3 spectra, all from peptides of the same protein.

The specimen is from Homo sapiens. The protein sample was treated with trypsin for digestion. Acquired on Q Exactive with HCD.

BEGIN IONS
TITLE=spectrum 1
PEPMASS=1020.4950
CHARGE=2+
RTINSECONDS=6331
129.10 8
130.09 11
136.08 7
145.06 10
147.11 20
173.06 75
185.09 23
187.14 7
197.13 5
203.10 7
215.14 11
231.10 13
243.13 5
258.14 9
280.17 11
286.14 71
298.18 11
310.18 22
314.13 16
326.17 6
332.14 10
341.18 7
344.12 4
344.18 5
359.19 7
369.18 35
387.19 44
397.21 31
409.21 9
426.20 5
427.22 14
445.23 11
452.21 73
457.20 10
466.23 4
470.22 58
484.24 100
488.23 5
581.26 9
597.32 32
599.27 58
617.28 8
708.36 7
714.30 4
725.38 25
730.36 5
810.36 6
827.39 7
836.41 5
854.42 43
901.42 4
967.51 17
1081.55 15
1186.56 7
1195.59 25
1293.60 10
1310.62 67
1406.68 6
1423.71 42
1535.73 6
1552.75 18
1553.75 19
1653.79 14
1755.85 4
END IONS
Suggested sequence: (carb)-ELTTEIDNNIEQISSYK, probability 90%
Fragment ions:
129.10  y1-H2O
130.09  y1-NH3
136.08  imm(Y)
145.06  a1
147.11  y1
173.06  b1
185.09  int TT-H2O
187.14  int LT-CO
197.13  int LT-H2O
203.10  int TT
215.14  int LT
231.10  int TE
243.13  int EI
258.14  a2
286.14  b2
310.18  y2
314.13  int TTE-H2O
326.17  int TEI-H2O
332.14  int TTE
344.12  int DNN
344.18  int TEI
359.19  a3
369.18  b3-H2O
387.19  b3
397.21  y3
445.23  int LTTE
457.20  int IDNN
466.23  y4-H2O
470.22  b4-H2O
484.24  y4
488.23  b4
597.32  y5
599.27  b5-H2O
617.28  b5
708.36  y6-NH3
725.38  y6
730.36  b6
836.41  y7-H2O
854.42  y7
967.51  y8
1081.55  y9
1186.56  b10
1195.59  y10
1293.60  y11-NH3
1310.62  y11
1406.68  y12-NH3
1423.71  y12
1535.73  y13-NH3
1552.75  y13
1553.75  y13 isotope
1653.79  y14

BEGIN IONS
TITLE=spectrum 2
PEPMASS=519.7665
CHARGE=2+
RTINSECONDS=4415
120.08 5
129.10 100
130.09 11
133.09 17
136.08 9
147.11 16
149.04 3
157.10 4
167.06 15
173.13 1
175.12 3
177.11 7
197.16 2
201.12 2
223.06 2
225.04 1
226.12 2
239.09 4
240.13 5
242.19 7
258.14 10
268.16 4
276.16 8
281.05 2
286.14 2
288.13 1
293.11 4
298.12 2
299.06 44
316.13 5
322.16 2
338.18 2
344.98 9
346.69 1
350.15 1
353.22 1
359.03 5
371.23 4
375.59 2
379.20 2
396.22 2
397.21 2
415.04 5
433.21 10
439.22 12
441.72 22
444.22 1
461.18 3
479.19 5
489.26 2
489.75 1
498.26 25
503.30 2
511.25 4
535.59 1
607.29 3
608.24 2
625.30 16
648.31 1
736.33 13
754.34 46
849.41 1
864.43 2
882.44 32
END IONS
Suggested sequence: (carb)-IKEWYEK, probability 90%
Fragment ions:
129.10  a1
130.09  y1-NH3
136.08  imm(Y)
147.11  y1
157.10  b1
258.14  y2-H2O
268.16  b2-NH3
276.16  y2
288.13  int EW-CO
293.11  int YE
298.12  int EW-H2O
316.13  int EW
322.16  int WY-CO
350.15  int WY
396.22  b3-H2O
397.21  b3-NH3
433.21  y6-NH3 2+
439.22  y3
441.72  y6 2+
444.22  int KEW
461.18  int EWY-H2O
479.19  int EWY
511.25  precursor-NH3 2+
607.29  y4-H2O
608.24  int EWYE
625.30  y4
736.33  y5-H2O
754.34  y5
864.43  y6-H2O
882.44  y6

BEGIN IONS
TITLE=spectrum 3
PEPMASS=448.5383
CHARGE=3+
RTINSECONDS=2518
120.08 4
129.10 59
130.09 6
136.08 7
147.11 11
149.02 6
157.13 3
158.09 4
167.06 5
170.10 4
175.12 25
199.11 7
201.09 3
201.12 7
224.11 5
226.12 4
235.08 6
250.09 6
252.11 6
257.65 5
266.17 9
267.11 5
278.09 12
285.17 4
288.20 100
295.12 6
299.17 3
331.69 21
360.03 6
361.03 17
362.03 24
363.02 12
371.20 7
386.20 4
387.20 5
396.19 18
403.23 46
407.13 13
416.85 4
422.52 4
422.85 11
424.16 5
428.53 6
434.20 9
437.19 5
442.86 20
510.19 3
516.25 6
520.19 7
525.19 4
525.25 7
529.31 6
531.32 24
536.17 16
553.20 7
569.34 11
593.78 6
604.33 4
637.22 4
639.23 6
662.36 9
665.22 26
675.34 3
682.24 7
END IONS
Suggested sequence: (carb)-NHEEEMKDLR, probability 90%
Fragment ions:
158.09  y1-NH3
175.12  y1
257.65  y4-NH3 2+
266.17  y4 2+
267.11  int HE
278.09  b2-NH3
288.20  y2
295.12  b2
331.69  y5 2+
386.20  y3-NH3
387.20  y6-H2O 2+
396.19  y9 3+
403.23  y3
407.13  b3-NH3
424.16  b3
442.86  precursor-NH3 3+
516.25  y8-H2O 2+
520.19  b8-NH3 2+
525.19  int HEEE
525.25  y8 2+
531.32  y4
536.17  b4-NH3
553.20  b4
593.78  y9 2+
662.36  y5
665.22  b5-NH3
682.24  b5

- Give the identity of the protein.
  Keratin, type I cytoskeletal 10 (KRT10, P13645).

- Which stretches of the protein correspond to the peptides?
  IKEWYEK (178-184), NHEEEMKDLR (286-295), ELTTEIDNNIEQISSYK (346-362).

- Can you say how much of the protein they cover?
  Sequence coverage: 34/584 residues, 6%.